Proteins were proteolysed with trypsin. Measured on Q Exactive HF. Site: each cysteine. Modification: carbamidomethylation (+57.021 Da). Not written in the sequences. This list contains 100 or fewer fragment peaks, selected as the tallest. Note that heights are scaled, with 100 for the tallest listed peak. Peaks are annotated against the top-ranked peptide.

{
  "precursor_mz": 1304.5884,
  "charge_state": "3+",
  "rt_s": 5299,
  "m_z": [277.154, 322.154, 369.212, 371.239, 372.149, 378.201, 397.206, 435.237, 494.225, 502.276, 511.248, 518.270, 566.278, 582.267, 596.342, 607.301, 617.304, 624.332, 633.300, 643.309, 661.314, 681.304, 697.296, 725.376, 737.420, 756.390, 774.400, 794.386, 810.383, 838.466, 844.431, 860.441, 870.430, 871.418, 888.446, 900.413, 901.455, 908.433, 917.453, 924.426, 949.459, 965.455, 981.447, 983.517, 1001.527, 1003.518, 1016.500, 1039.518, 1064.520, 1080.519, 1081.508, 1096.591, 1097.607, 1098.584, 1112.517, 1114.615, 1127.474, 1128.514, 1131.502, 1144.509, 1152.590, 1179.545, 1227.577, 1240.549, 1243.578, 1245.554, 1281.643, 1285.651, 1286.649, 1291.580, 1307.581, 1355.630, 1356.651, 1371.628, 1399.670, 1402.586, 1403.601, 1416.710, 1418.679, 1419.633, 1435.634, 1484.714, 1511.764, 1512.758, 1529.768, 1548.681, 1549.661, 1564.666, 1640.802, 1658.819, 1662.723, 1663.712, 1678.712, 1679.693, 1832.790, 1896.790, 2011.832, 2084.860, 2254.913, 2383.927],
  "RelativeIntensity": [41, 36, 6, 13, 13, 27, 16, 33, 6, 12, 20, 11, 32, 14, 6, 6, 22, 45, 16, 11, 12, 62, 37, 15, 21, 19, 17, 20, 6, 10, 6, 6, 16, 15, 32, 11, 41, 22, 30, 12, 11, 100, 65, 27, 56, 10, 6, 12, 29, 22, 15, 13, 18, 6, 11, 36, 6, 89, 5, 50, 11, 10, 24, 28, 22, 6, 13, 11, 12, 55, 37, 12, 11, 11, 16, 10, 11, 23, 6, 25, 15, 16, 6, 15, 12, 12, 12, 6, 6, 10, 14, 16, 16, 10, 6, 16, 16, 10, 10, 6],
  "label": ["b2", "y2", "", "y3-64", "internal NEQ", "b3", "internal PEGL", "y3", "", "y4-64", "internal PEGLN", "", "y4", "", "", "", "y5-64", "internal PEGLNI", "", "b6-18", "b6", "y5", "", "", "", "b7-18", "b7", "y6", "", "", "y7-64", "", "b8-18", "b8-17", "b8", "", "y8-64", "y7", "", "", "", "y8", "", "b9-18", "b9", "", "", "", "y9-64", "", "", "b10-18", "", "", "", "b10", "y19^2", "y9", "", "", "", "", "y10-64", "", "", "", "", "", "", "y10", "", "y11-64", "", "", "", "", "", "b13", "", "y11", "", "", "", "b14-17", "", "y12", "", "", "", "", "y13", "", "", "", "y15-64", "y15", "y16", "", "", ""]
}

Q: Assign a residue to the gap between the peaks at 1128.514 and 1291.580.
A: The gap comes to 163.066. The residue that fits is tyrosine (Y), residue mass 163.063.

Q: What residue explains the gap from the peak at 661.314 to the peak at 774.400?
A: The spacing of 113.086 matches leucine or isoleucine (L/I), whose residue mass is 113.084.

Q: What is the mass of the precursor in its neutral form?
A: Using (m/z − 1.00728) × 3, the mass is 3910.743 Da.

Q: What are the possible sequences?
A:
- IYTPEGLNILGNMIEGNADSM[Oxidation]NEQYYGNIDMLM[Oxidation]R | fairly high, 95%

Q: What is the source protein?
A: Uncharacterized protein (100118565, A0A7M6UW47), residues 353 to 386.

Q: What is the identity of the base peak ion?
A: m/z 965.455 is y8: the last 8 residues (GNIDMLMR), charge 1+.

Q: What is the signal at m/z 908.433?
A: m/z 908.433 is labelled y7, which refers to the last 7 residues (NIDMLMR), charge 1+.

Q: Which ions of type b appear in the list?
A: b2, b3, b6, b7, b8, b9, b10 and b13.